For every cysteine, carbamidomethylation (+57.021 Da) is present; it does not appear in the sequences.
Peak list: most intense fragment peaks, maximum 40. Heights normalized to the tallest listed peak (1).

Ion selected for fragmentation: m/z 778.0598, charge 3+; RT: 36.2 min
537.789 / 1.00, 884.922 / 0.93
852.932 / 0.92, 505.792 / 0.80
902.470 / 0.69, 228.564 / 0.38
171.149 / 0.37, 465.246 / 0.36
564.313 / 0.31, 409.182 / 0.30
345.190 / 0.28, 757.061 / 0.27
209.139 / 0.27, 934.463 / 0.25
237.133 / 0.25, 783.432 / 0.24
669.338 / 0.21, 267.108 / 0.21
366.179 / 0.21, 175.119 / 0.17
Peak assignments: {"a2": 171.149, "y1": 175.119, "internal HV-CO": 209.139, "internal HV": 237.133, "internal EH": 267.108, "y3-CH4SO": 345.190, "internal VEH": 366.179, "y3": 409.182, "b4": 465.246, "y9-CH4SO++": 505.792, "y9++": 537.789, "b5": 564.313, "y7-CH4SO": 783.432, "y15-CH4SO++": 852.932, "y15++": 884.922, "y16-CH4SO++": 902.470, "y16++": 934.463}
Peptide: VVEHVDITSYDARPIIDSM(ox)R [good]
Mods: oxidation on M19 | Chemical formula: C100H162N28O34S | Backbone bonds with an ion: 5 of 19 | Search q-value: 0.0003 | Source protein: Deoxyhypusine synthase-like protein (CC_0359, Q9AB72) | Species: Caulobacter vibrioides | Residues the ladder does not order: V1-H4, D6-D11, A12-D17, S18-M19

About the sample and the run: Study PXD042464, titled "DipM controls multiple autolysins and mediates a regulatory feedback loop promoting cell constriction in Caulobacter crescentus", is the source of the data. Sample: Caulobacter vibrioides. The sample: strain: NA1000 derivative; material: cells; extract: anti-FLAG co-immunoprecipitation after formaldehyde crosslinking. Cleavage enzyme: trypsin. Acquisition: HCD on Q Exactive Plus.